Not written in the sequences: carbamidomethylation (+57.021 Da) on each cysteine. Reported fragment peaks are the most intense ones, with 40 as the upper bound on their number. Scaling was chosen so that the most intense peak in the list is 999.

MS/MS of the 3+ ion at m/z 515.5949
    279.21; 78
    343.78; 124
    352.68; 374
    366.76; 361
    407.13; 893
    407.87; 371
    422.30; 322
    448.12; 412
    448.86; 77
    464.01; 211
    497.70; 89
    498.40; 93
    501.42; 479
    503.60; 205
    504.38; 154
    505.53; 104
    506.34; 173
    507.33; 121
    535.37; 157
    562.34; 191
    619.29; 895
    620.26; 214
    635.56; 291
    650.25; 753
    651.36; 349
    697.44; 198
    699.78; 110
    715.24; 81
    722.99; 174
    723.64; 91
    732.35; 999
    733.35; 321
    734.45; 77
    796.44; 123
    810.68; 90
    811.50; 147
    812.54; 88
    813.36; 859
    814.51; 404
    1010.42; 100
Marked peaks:
  422.30 y3 +FQK
  535.37 y4 +I
  650.25 y5 +D
  813.36 y6 +Y
  407.13 y6++
  464.01 y7++ +I
  722.99 y11++
  619.29 b5
  732.35 b6 +I
  366.76 b6++
  448.12 b7++ +Y
  1010.42 b8 +D
  562.34 b9++ +I
  699.78 b11++ +FQ
  620.26 b5 isotope
  651.36 y5 isotope
  733.35 b6 isotope
  814.51 y6 isotope
First choice: (+43.01)-GFKDQIYDIFQK
P(correct): 0.70
Alternative assignments: other, probability 0.30

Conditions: Source species: Mus musculus. Sample conditions: run type: fraction series; material: testis; extract: phosphopeptides, SCX-IMAC enrichment; fraction: 7. Digest: trypsin. How were the spectra acquired? On LTQ Orbitrap, using CID. Fragment m/z values are accurate only to about 0.5.